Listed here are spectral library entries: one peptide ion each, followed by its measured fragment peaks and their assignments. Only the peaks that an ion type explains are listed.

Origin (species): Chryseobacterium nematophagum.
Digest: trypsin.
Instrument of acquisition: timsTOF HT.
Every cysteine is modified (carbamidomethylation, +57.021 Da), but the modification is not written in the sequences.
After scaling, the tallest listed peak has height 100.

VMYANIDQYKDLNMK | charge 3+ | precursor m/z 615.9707
392.199 14 y3
505.277 19 y4
620.307 20 y5
682.823 15 y11-NH3++
691.339 20 y11++
730.406 14 y6-H2O
748.404 24 y6
911.467 35 y7
1021.517 18 y8-H2O
1039.505 9 y8
1154.560 27 y9
1267.625 54 y10
1381.672 13 y11
1435.693 22 y12-NH3
1452.724 98 y12
1598.770 18 y13-NH3
1615.773 100 y13
1746.835 68 y14
Conf.: near certain, 99%